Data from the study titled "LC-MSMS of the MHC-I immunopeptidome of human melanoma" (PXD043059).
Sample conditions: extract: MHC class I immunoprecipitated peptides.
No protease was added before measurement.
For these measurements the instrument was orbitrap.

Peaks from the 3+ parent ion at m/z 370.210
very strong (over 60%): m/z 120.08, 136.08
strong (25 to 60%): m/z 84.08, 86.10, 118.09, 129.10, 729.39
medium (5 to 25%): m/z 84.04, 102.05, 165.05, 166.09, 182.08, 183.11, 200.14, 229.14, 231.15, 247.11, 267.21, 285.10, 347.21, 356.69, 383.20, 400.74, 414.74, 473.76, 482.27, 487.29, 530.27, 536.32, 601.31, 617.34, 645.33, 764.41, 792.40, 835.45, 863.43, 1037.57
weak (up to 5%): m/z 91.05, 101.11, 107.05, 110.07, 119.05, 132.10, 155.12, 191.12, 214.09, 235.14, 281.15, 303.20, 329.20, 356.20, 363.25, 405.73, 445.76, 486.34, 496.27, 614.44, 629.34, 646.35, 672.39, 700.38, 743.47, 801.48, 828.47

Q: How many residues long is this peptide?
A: 9 residues long.

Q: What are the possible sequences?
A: KAFPERVYV
Estimated confidence: very strong, 99%

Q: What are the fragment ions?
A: imm. E-H2O at 84.04, imm. K-NH3 at 84.08, a1 at 101.11, imm. E at 102.05, y1 at 118.09, imm. F at 120.08, imm. Y at 136.08, b2-NH3 at 183.11, b2 at 200.14, y2 at 281.15, b3-H2O at 329.20, b3 at 347.21, b6-H2O^2 at 356.20, b6-NH3^2 at 356.69, int PER at 383.20, b7-H2O^2 at 405.73, b7^2 at 414.74, int PERV at 482.27, b8^2 at 496.27, int FPER at 530.27, y4 at 536.32, int PERVY at 645.33, b7 at 828.47

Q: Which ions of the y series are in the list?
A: y1, y2 and y4.